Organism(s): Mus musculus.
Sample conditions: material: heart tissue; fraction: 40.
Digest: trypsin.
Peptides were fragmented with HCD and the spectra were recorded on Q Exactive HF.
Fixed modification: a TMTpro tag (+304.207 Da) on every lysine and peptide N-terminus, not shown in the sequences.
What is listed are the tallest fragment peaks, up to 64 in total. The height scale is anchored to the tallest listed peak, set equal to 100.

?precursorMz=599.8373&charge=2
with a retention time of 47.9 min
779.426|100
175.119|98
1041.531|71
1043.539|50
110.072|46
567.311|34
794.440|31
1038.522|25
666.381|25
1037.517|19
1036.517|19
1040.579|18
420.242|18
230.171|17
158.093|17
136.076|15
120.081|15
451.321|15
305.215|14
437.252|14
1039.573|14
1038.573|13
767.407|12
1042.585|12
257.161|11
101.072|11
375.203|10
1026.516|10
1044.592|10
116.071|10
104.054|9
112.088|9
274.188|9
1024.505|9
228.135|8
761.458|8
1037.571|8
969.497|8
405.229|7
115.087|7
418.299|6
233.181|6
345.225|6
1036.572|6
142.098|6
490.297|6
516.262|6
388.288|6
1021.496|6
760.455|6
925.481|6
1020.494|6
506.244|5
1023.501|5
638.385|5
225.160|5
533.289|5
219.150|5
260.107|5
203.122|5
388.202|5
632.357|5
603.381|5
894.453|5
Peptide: DFVQMVR
Chance of being right: 99%
Formula: C47[13C]7H88N12[15N]2O14S | Error: +8.3 ppm | Explained intensity: 48% | Bond coverage: 6 of 6 | Protein match: Ubiquitin-associated and SH3 domain-containing protein B (Ubash3b, Q8BGG7) | Precursor neutral mass: 1197.660 Da
Ions assigned: 175.119 (y1), 274.188 (y2), 405.229 (y3), 533.289 (y4), 632.357 (y5), 779.426 (y6), 420.242 (b1), 567.311 (b2), 666.381 (b3), 794.440 (b4), 925.481 (b5), 158.093 (y1-NH3), 257.161 (y2-NH3), 388.202 (y3-NH3), 516.262 (y4-NH3), 638.385 (a3), 228.135 (VQ internal), 260.107 (QM internal), 375.203 (FVQ internal), 506.244 (FVQM internal), 101.072 (immonium Q), 104.054 (immonium M), 112.088 (immonium R-NH3), 120.081 (immonium F), 305.215 (cleaved tag)